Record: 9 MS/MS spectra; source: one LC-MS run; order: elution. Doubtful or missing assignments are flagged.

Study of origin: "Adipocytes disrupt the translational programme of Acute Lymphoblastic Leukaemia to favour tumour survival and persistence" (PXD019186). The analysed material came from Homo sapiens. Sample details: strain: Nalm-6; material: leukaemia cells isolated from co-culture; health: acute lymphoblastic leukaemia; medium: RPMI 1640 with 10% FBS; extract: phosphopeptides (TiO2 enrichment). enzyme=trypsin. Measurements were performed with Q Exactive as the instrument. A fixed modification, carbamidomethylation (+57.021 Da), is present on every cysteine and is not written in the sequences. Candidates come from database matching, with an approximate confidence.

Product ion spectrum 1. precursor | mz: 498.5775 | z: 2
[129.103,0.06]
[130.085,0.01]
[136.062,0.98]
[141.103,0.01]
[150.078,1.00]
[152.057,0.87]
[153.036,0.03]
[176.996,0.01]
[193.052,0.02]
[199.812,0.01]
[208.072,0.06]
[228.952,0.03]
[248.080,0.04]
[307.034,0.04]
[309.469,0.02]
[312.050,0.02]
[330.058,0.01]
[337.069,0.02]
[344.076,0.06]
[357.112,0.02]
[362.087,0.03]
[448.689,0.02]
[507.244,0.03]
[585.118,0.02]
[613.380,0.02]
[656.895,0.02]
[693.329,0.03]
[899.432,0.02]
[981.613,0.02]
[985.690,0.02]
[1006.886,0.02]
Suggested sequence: unidentified
Neutral mass: 995.140 Da

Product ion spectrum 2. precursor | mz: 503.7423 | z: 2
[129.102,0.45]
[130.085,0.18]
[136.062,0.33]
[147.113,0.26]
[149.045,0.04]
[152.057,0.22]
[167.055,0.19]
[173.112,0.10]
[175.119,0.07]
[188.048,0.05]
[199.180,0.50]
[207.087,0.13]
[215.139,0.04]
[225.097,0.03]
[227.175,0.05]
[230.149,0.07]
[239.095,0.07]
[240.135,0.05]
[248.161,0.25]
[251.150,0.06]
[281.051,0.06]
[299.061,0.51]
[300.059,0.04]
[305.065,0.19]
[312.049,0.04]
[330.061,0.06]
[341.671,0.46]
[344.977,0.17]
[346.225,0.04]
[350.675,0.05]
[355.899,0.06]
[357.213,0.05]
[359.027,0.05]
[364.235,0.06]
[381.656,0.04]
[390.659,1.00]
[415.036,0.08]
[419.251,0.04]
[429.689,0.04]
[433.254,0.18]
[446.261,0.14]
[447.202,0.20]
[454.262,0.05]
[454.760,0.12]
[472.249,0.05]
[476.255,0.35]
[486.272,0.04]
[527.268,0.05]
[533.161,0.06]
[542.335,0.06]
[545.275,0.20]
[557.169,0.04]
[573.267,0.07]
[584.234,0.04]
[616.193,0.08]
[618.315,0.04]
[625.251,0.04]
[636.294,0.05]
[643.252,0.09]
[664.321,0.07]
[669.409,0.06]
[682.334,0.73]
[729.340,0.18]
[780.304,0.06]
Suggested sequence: LLHS(+79.97)PMTK
Estimated confidence: 95%
Precursor mass error: -1.8 ppm | Protein: Guanine nucleotide-binding protein-like 3-like protein (GNL3L, Q9NVN8) | Taxon: Homo sapiens | Neutral mass: 1005.470 Da
Explained peaks: y1-H2O (129.102); y1-NH3 (130.085); y1 (147.113); a2 (199.180); b2 (227.175); y2-H2O (230.149); y2 (248.161); LH internal (251.150); HS(+79.97) internal (305.065); y6-H3PO4²⁺ (341.671); b3-H2O (346.225); b3 (364.235); y6-H2O²⁺ (381.656); y6²⁺ (390.659); b4-H3PO4 (433.254); y7²⁺ (447.202); p-H3PO4²⁺ (454.760); y4 (476.255); HS(+79.97)PM internal (533.161); y5-H3PO4 (545.275); y5 (643.252); y6-H3PO4 (682.334)

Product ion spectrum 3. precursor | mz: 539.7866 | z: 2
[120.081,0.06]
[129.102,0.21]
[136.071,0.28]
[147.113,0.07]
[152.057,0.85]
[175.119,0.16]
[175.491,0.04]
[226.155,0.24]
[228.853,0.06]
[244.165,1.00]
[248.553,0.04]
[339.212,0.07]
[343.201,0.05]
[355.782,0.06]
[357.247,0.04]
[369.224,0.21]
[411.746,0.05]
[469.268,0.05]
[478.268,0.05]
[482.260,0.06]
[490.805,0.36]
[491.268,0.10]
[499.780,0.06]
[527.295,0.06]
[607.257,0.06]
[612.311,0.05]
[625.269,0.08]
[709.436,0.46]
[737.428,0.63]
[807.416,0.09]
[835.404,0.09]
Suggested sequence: RLS(+79.97)STPLPK
Estimated confidence: 70%
Lower-ranked matches: RLSS(+79.97)TPLPK (15%); RLSST(+79.97)PLPK (10%)
The fragments leave the site open.
Protein: Centriole and centriolar satellite protein OFD1 (OFD1, O75665) | Taxon: Homo sapiens | Neutral mass: 1077.559 Da
Explained peaks, assuming the first: y1-H2O (129.102); y1 (147.113); y2-H2O (226.155); y2 (244.165); b3-H3PO4 (339.212); y3 (357.247); b5-H3PO4 (527.295); b5-H2O (607.257); b5 (625.269); b7-H3PO4 (737.428); a7 (807.416); b7 (835.404)

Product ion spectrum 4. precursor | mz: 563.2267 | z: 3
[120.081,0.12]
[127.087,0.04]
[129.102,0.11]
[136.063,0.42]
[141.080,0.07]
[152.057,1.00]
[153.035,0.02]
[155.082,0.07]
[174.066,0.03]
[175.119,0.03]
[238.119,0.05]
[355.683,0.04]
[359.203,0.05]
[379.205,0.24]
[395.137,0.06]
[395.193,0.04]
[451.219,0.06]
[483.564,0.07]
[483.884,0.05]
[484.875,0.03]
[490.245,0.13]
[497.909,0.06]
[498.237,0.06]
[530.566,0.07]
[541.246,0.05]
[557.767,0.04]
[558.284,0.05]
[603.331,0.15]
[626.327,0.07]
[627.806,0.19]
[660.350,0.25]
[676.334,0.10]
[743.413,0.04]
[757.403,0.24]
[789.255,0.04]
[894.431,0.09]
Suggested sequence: unassigned
Neutral mass: 1686.658 Da

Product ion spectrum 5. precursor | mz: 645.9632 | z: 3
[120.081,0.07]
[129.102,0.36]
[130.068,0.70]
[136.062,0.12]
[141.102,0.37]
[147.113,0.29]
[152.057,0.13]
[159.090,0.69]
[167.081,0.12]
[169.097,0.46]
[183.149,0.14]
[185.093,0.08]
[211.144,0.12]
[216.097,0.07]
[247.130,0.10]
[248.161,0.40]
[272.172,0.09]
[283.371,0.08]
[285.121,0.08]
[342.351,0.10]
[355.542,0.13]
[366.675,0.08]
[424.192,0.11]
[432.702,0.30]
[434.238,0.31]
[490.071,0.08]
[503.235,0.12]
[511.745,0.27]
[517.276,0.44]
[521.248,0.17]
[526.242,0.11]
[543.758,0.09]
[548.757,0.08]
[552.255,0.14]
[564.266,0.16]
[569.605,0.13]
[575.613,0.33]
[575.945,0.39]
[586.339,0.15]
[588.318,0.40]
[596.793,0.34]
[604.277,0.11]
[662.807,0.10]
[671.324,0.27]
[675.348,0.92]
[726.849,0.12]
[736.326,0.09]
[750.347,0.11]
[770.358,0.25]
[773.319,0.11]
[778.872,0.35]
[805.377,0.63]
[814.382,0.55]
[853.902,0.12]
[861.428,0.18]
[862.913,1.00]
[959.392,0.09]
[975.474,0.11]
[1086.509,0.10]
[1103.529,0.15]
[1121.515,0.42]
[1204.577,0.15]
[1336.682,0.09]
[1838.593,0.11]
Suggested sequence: IPASQHTQNWSAT(+79.97)WTK
Estimated confidence: 98%
Precursor mass error: +0.1 ppm | Protein: Vinexin (SORBS3, O60504) | Taxon: Homo sapiens | Neutral mass: 1934.868 Da
Explained peaks: y1-H2O (129.102); PA-CO internal (141.102); y1 (147.113); imm(W) (159.090); PA internal (169.097); a2 (183.149); b2 (211.144); SQ internal (216.097); y2 (248.161); ASQH internal (424.192); y3 (434.238); y4-H3PO4 (517.276); PASQH internal (521.248); y5-H3PO4 (588.318); y11-H3PO4²⁺ (671.324); y6-H3PO4 (675.348); y6 (773.319); y13-H3PO4²⁺ (778.872); y14-H3PO4²⁺ (814.382); y7-H3PO4 (861.428); y15-H3PO4²⁺ (862.913); y7 (959.392); y8-H3PO4 (975.474); y9-H3PO4 (1103.529); y10-H3PO4 (1204.577)

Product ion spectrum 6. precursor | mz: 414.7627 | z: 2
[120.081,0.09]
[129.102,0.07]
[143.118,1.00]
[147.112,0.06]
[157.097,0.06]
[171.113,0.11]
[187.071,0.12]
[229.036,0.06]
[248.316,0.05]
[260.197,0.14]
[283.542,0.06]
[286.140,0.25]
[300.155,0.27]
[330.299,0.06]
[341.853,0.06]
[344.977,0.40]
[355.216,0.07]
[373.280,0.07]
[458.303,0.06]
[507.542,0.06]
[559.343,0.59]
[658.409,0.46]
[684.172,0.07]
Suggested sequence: GLVGEIIK
Estimated confidence: 90%
Precursor mass error: -1.0 ppm | Neutral mass: 827.511 Da
Explained peaks: y1-H2O (129.102); a2 (143.118); y1 (147.112); VG internal (157.097); b2 (171.113); GE internal (187.071); y2 (260.197); VGE internal (286.140); GEI internal (300.155); y3 (373.280); y5 (559.343); y6 (658.409)

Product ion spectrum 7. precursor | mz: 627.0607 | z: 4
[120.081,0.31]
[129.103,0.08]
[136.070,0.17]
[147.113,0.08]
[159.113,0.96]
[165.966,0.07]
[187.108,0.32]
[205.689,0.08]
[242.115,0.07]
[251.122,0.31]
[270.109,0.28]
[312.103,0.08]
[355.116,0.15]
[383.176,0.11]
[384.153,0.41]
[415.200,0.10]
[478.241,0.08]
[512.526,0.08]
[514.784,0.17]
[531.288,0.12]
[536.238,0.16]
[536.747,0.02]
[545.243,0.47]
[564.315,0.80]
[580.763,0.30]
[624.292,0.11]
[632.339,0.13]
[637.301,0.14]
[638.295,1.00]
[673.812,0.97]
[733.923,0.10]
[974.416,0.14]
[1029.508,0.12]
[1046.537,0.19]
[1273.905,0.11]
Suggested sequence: KPWTRYVDIALRTDM(+15.99)SDIT(+79.97)K
Estimated confidence: 25%
Lower-ranked matches: KPWTRYVDIALRTDM(+15.99)S(+79.97)DITK (20%); KPWTRYVDIALRT(+79.97)DM(+15.99)SDITK (10%)
The fragments leave the site open.
Neutral mass: 2504.214 Da
Explained peaks, assuming the first: y1-H2O (129.103); y1 (147.113); y4-NH3²⁺ (270.109); y10²⁺ (638.295); y11²⁺ (673.812); b8-NH3 (1029.508); b8 (1046.537)

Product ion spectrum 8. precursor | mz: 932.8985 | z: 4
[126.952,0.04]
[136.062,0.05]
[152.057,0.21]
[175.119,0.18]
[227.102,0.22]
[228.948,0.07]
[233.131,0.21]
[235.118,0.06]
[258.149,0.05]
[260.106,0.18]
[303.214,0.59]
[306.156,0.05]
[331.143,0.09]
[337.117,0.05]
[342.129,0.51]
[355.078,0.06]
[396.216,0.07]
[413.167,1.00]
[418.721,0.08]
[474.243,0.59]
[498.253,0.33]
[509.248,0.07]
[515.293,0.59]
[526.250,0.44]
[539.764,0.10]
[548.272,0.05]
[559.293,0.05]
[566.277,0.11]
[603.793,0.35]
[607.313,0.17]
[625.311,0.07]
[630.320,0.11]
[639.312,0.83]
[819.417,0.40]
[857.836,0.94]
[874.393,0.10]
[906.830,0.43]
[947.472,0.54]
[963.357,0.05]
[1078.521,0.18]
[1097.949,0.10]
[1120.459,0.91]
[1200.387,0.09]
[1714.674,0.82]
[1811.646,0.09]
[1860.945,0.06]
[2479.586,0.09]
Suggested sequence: not identified
Neutral mass: 3727.565 Da

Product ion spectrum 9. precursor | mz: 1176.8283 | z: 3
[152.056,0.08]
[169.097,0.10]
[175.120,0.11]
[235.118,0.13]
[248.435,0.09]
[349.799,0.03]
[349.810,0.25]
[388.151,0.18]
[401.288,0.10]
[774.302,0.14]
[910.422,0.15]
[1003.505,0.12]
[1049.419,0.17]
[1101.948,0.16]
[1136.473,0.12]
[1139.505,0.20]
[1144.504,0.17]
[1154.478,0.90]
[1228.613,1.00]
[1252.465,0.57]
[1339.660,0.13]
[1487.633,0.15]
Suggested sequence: (+42.01)-MDVAES(+79.97)PERDPHSPEDEEQPQGLSDDDILR
Estimated confidence: 50%
Lower-ranked matches: (+42.01)-MDVAESPERDPHS(+79.97)PEDEEQPQGLSDDDILR (5%)
The fragments leave the site open.
Neutral mass: 3527.463 Da
Explained peaks, assuming the first: y1 (175.120); PH internal (235.118); b3 (388.151); y3 (401.288); y9 (1003.505); b19-H3PO4²⁺ (1101.948); b10-H3PO4 (1154.478); y11 (1228.613); b10 (1252.465); y12-NH3 (1339.660)